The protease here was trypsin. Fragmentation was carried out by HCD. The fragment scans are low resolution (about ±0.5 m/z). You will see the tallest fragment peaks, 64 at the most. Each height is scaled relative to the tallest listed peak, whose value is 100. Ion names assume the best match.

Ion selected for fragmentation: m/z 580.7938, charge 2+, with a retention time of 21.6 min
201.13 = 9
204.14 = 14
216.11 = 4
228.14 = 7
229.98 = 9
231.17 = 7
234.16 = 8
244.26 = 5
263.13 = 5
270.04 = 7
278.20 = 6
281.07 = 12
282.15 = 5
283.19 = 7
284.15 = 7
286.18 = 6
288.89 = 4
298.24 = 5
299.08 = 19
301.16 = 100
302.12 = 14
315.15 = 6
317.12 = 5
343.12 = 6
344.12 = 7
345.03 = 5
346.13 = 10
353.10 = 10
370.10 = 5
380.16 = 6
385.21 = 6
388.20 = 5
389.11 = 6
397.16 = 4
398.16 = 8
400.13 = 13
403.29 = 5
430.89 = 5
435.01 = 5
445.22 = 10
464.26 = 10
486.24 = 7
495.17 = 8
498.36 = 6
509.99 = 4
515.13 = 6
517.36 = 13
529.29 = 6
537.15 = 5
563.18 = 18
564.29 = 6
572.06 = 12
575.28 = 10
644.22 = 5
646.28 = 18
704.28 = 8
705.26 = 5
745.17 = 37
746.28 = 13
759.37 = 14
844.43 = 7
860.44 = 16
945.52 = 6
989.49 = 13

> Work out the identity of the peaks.
204.14 y2 +GK, 301.16 y3 +P, 400.13 y4 +V, 515.13 y5 +D, 644.22 y6 +E, 745.17 y7 +T, 844.43 y8 +V, 945.52 y9 +T, 216.11 b3 +AGS, 317.12 b4 +T, 517.36 b6 +VT, 646.28 b7 +E, 860.44 b9 +DV, 283.19 y3-H2O, 464.26 y9-H2O²⁺, 299.08 b4-H2O, 398.16 b5-H2O, 388.20 a5, 572.06 precursor-H2O²⁺, 746.28 y7 isotope

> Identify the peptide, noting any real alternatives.
AGSTVTEDVPGK (99%)

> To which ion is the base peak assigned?
m/z 301.16 is labelled y3, which refers to the last 3 residues (PGK), charge 1+.

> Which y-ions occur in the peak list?
y2, y3, y4, y5, y6, y7, y8 and y9.